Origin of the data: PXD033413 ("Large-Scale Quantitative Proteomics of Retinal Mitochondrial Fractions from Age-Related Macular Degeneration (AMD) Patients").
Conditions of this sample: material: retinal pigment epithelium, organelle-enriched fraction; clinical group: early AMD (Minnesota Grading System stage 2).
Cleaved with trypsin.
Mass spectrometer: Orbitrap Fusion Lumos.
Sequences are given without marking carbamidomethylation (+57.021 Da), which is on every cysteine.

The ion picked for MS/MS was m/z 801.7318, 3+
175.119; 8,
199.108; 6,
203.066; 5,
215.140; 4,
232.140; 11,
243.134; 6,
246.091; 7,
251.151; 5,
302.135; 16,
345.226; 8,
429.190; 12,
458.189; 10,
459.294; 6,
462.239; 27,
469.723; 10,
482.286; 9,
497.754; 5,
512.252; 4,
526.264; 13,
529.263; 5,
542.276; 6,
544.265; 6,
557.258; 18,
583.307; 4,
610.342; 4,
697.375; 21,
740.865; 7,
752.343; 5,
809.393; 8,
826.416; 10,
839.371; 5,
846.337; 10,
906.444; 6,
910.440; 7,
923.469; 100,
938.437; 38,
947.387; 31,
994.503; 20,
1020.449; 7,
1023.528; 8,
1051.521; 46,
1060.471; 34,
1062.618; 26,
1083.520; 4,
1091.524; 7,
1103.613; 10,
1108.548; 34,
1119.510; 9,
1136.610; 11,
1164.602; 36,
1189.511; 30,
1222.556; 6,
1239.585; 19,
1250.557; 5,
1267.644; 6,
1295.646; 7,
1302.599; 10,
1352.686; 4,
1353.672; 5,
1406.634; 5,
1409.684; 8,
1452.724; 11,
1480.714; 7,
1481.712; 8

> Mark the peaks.
175.12: y1 +R
232.14: y2 +G
345.23: y3 +L
482.29: y4 +H
610.34: y5 +Q
697.38: y6 +S
826.42: y7 +E
923.47: y8 +P
462.24: y8^2
994.50: y9 +A
497.75: y9^2
1108.55: y10 +N
1239.59: y11 +M
1352.69: y12 +L
809.39: b6
938.44: b7 +E
469.72: b7^2
1051.52: b8 +L
526.26: b8^2
1164.60: b9 +L
1295.65: b10 +M
1409.68: b11 +N
1480.71: b12 +A
740.87: b12^2
906.44: y8-17
1091.52: y10-17
1222.56: y11-17
910.44: a7
1023.53: a8
1136.61: a9
1267.64: a10
1452.72: a12
215.14: internal EL-28
243.13: internal EL
246.09: internal MN
251.15: internal HL
1481.71: b12 M+1

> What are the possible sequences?
VYRDFQELLMNAPESQHLGR [almost certain, 99%]

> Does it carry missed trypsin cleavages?
Yes, 1: after R3.

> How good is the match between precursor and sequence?
Calculation gives m/z 801.7340, hence an error of -2.7 ppm.

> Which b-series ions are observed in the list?
b6, b7, b8, b9, b10, b11 and b12.